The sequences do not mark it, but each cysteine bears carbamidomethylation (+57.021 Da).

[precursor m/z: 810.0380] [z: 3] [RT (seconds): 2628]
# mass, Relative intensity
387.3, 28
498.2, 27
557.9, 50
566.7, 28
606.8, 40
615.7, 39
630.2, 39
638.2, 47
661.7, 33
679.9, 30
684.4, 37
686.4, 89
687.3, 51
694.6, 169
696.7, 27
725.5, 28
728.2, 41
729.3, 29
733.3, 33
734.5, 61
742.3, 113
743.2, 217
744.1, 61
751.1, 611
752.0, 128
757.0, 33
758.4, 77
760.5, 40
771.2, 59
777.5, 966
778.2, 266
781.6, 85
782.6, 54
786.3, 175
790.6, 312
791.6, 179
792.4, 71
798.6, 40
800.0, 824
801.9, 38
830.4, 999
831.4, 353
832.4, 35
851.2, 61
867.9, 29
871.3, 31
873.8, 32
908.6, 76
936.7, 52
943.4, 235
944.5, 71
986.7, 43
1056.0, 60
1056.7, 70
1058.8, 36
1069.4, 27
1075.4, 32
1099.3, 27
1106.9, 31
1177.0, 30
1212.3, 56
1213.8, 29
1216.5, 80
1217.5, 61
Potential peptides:
1) SKDDS(ph)DKENICLLPEESIQK [50%]
2) S(ph)KDDSDKENICLLPEESIQK [45%]
The doubt is over which residue is modified.
Protein match: S phase cyclin A-associated protein in the ER (Scaper, F8VQ70)
Location: 292-311
Annotation (top candidate): y6 at 733.3; y7 +P at 830.4; y8 +L at 943.4; y10 +CL at 1216.5; y15^2+ at 908.6; y18^2+ +DDS(ph) at 1106.9; b6 at 728.2; b9 +KEN at 1099.3; b10 +I at 1212.3; b10^2+ at 606.8; b12^2+ +CL at 743.2; b13^2+ +L at 800.0; b6-H3PO4 at 630.2; b7-H3PO4 at 758.4; b10-H3PO4^2+ at 557.9; b13-H3PO4^2+ at 751.1; b13-H2O^2+ at 790.6; b11^2+ or b18-H3PO4^3+ at 686.4; parent-H3PO4^3+ at 777.5; y7 isotope at 831.4; y8 isotope at 944.5; y10 isotope at 1217.5

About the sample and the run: Species of origin: Mus musculus. Conditions of this sample: run type: fraction series; material: testis; extract: phosphopeptides, SCX-IMAC enrichment; fraction: 12. The peptides come from proteins digested with trypsin. Note that the data were acquired on LTQ Orbitrap with CID fragmentation. The fragment scans are low resolution (about ±0.5 m/z).